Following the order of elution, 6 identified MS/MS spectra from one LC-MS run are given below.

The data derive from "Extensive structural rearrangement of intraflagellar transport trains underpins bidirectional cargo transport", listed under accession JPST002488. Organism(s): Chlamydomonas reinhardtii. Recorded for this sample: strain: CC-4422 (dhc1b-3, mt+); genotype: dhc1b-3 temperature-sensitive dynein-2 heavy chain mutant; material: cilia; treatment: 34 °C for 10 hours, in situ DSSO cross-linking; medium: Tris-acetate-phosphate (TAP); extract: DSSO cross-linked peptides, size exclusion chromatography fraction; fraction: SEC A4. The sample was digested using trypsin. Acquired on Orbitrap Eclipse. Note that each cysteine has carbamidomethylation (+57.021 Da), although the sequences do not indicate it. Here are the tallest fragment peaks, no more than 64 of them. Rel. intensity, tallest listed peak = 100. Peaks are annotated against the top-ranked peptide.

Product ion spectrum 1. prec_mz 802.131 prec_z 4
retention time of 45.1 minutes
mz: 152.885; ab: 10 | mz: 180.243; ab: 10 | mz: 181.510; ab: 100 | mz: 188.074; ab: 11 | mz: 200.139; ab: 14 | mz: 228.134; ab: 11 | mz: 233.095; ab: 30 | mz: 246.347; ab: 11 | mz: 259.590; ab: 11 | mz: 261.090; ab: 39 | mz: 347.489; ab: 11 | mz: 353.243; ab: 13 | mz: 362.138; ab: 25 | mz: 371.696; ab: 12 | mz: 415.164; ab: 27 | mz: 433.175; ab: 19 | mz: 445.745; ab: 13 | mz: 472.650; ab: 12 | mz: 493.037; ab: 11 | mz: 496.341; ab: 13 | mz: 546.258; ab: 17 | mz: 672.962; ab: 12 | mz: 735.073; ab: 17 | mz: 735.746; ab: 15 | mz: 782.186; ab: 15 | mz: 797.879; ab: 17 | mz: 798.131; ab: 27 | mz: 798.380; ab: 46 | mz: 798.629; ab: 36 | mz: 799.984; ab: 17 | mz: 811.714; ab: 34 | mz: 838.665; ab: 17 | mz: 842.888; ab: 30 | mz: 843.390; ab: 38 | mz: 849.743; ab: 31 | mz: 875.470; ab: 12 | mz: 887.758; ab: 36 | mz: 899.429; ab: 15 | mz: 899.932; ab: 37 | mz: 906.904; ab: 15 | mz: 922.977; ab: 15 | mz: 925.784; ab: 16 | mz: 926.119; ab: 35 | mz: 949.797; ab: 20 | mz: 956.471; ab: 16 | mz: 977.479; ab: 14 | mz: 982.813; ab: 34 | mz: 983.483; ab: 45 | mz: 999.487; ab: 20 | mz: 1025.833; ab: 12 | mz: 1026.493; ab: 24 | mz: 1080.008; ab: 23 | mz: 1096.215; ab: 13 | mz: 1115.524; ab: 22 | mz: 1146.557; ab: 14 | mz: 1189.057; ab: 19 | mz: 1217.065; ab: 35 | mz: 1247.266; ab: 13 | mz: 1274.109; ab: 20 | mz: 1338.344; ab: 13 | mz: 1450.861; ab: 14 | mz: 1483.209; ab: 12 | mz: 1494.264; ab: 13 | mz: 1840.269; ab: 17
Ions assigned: y15++ at 842.888, y16++ +L at 899.429, y18++ +SL at 999.487, y22++ at 1217.065, y22+++ at 811.714, b2 +ME at 261.090, b3 +T at 362.138, b4 +A at 433.175, b5 +I at 546.258, b9 at 977.479, b4-H2O at 415.164, a2 at 233.095, parent-NH3++++ at 797.879, parent-NH3++++ 13C at 798.131, parent-NH3++++ 13C2 at 798.380, parent-NH3++++ 13C3 at 798.629, y15++ 13C at 843.390
Possible peptides:
  METAINIGFACSLLTEEMHQHTVTASSAR: probable
Explained intensity: 34%

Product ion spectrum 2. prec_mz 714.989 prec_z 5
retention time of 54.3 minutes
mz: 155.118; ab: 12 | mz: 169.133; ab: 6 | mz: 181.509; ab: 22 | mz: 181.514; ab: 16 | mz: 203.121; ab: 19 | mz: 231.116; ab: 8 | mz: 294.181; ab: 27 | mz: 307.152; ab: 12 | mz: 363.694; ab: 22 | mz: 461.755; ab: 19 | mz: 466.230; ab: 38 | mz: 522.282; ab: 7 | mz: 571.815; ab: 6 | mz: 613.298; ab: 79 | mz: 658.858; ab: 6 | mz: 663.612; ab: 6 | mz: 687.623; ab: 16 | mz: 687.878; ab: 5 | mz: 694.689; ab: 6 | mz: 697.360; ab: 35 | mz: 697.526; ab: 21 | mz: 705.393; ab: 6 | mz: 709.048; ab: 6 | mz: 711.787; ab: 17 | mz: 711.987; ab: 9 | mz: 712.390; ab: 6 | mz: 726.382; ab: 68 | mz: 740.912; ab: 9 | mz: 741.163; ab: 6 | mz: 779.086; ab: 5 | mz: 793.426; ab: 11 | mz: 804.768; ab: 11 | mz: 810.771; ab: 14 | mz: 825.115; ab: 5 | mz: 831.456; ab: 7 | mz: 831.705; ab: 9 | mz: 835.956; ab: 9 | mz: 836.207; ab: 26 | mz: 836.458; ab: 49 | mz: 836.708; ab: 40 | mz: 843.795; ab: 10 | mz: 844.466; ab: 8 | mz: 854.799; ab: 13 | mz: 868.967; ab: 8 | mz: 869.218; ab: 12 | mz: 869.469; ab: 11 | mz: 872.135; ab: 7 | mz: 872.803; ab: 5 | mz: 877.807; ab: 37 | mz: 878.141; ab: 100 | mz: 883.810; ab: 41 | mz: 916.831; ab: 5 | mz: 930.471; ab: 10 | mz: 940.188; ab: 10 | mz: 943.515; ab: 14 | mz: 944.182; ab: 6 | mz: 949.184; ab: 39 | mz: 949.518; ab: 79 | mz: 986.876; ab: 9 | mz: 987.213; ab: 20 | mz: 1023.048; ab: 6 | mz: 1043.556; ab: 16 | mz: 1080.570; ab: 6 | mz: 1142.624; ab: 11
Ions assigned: y2 +FK at 294.181, y4 +GD at 466.230, y5 +F at 613.298, y5++ at 307.152, y6 +L at 726.382, y6++ at 363.694, y8++ +PV at 461.755, y10 +AS at 1080.570, y18++ at 949.518, y19++ +F at 1023.048, b2 +VM at 231.116, b8 at 930.471, b9 +L at 1043.556, b9++ at 522.282, b10 +V at 1142.624, b10++ at 571.815, b21+++ at 793.426, b23+++ +LA at 854.799, b24+++ +S at 883.810, b26+++ +PV at 949.184, b27+++ +L at 986.876, a2 at 203.121, b27+++ 13C at 987.213
Possible peptides:
  VMTERLEALVQQKFPNLAAHTLASPVLFGDFK: probable
Explained intensity: 48%

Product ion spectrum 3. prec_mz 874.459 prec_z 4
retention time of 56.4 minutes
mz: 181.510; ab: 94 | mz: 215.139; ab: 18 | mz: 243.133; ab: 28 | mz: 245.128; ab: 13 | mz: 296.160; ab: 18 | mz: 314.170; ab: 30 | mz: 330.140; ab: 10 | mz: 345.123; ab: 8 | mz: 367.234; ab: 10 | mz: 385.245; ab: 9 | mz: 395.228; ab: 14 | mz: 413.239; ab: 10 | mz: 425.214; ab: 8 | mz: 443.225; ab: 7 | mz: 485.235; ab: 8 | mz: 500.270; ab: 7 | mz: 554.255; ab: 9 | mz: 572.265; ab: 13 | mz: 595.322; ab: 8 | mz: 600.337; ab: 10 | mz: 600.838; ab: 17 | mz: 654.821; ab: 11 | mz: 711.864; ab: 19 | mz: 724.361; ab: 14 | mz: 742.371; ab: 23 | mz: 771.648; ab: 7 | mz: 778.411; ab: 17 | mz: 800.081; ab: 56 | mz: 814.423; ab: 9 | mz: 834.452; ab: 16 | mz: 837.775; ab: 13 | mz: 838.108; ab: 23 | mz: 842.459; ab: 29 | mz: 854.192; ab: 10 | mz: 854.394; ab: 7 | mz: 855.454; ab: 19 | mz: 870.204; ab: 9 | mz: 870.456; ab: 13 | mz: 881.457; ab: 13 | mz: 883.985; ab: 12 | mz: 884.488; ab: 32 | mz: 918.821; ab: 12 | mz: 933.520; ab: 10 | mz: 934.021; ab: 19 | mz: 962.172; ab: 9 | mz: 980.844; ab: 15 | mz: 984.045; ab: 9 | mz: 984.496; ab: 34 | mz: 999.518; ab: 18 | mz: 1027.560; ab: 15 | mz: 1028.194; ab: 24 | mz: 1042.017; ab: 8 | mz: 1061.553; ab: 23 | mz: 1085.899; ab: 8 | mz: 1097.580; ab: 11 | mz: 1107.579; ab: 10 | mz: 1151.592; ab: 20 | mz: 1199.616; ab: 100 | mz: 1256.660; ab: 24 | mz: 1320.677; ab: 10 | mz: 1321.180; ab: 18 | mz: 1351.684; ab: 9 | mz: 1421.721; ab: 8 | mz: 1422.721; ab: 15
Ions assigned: y11++ at 595.322, y15++ at 834.452, y16++ +V at 883.985, y17++ +V at 933.520, y18++ +T at 984.045, y19++ +S at 1027.560, y20++ +C at 1107.579, y22++ +PS at 1199.616, y22+++ at 800.081, y23+++ +L at 837.775, y24++ +E at 1320.677, y30+++ at 1028.194, b2 +EL at 243.133, b3 +A at 314.170, b4 +V at 413.239, b5 +S at 500.270, b9 at 742.371, b10 +L at 855.454, b11 +E at 984.496, b12 +L at 1097.580, b3-H2O at 296.160, b4-H2O at 395.228, b9-H2O at 724.361, a2 at 215.139, a4 at 385.245, parent-NH3++++ at 870.204, internal-PSC at 345.123, y23+++ 13C at 838.108, parent-NH3++++ 13C at 870.456, y17++ 13C at 934.021, y24++ 13C at 1321.180
Possible peptides:
  ELAVSGGGALELPSCSTVVLFFAHNHANSVLLGK: probable
Explained intensity: 54%

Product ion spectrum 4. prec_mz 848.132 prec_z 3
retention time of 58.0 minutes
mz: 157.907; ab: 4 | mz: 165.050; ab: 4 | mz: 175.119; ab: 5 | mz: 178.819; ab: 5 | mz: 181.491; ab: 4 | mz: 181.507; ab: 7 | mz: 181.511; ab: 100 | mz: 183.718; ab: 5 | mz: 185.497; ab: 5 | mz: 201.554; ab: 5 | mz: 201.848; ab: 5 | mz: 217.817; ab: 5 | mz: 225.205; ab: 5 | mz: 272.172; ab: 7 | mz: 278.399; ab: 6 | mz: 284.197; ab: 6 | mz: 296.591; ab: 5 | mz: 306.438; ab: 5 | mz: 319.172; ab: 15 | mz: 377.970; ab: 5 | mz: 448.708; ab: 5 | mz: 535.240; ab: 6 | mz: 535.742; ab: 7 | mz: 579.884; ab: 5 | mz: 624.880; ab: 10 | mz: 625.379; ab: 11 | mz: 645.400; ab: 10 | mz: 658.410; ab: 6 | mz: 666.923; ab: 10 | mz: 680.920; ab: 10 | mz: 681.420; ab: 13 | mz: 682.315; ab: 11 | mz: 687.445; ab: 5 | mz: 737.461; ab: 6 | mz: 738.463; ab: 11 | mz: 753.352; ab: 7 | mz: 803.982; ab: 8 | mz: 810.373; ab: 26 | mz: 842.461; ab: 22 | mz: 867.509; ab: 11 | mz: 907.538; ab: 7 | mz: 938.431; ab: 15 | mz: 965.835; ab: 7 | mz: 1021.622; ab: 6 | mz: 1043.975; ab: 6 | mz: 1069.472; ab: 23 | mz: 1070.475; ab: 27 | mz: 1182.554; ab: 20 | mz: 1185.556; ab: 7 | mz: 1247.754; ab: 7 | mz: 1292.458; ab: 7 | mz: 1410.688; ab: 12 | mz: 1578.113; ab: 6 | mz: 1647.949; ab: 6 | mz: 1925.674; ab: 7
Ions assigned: y1 +R at 175.119, y3 +GS at 319.172, y6 +TFD at 682.315, y7 +A at 753.352, y8 +G at 810.373, y9 +Q at 938.431, y10 +M at 1069.472, y10++ at 535.240, y11 +I at 1182.554, b11 at 907.538, b15 at 1247.754, b16++ +L at 680.920, b17++ +I at 737.461, parent-NH3+++ at 842.461, internal-VAL at 284.197, y10++ 13C at 535.742, b16++ 13C at 681.420, y10 13C at 1070.475
Possible peptides:
  LKAAAGGAPVALLGGLIMQGATFDGSR: probable
Explained intensity: 41%

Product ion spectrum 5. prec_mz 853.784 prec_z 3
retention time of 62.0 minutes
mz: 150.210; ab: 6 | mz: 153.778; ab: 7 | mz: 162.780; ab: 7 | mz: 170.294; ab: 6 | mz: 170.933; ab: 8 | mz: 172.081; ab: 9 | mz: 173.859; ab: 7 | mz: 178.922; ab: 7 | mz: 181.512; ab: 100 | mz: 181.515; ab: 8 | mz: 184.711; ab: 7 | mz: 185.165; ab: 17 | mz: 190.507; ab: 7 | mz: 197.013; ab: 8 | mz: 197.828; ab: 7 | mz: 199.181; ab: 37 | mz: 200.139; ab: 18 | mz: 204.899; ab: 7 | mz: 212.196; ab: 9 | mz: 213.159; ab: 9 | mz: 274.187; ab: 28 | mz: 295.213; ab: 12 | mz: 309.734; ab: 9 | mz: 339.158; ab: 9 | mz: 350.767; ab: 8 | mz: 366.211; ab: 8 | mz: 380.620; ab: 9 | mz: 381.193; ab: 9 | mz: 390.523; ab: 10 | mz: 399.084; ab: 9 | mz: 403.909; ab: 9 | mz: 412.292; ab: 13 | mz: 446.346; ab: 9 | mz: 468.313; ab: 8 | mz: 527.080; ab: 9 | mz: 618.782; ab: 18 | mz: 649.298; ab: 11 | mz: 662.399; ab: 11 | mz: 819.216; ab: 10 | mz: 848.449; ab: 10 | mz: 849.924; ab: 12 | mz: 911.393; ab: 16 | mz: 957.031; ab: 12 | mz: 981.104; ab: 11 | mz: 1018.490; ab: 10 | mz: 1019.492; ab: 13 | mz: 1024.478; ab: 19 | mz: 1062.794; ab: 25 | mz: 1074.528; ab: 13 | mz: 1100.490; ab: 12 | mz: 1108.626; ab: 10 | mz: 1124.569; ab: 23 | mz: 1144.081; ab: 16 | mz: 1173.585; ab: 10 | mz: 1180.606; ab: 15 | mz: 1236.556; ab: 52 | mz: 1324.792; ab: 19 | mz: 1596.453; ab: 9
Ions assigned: y2 +VR at 274.187, y5 +MED at 649.298, y7 +FD at 911.393, y8 +I at 1024.478, y10 +PD at 1236.556, y10++ at 618.782, y18++ at 1074.528, y20++ +LV at 1180.606, b2 +AK at 200.139, b4 +LV at 412.292, b12++ at 662.399, b3-H2O at 295.213
Possible peptides:
  AKLVLDEVVDKLPDIFDMEDVR: probable
Explained intensity: 28%

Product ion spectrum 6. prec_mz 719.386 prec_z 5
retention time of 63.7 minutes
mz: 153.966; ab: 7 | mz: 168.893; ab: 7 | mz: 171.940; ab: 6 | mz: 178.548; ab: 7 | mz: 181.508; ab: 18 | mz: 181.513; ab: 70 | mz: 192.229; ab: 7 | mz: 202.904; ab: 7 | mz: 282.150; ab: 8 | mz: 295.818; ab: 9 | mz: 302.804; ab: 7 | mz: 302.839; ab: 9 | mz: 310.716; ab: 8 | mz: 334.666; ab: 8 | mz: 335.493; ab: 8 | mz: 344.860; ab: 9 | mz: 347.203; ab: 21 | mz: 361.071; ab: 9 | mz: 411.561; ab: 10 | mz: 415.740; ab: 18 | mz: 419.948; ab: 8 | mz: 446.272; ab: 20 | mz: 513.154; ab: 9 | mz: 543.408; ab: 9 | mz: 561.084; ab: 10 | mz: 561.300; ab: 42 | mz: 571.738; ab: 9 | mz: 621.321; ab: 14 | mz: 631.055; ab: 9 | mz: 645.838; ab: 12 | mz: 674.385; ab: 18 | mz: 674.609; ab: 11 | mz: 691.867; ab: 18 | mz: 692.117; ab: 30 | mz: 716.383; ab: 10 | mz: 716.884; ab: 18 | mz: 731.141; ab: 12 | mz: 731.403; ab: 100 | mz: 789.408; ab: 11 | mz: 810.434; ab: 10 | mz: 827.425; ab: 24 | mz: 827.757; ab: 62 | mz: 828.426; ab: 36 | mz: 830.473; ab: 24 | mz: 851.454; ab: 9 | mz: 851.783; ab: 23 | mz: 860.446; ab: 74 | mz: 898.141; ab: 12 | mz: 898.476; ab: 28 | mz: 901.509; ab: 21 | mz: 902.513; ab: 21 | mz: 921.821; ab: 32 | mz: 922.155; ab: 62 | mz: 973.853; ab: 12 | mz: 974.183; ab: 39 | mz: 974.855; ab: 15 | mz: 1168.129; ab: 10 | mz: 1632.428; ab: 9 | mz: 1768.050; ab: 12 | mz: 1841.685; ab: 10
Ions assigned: y3 +ATR at 347.203, y4 +V at 446.272, y5 +D at 561.300, y6 +L at 674.385, y7 +G at 731.403, y8 +V at 830.473, y8++ at 415.740, y9 +A at 901.509, b23+++ at 789.408, b24+++ +N at 827.425, b25+++ +V at 860.446, b26+++ +L at 898.141, b27+++ +A at 921.821, b29+++ +VG at 973.853, b24+++ 13C at 827.757, b26+++ 13C at 898.476, y9 13C at 902.513, b27+++ 13C at 922.155, b29+++ 13C at 974.183
Possible peptides:
  M(+15.99)VSALNREVGSLKEGLDTVAHAANVLAVGLDVATR: probable
Explained intensity: 55%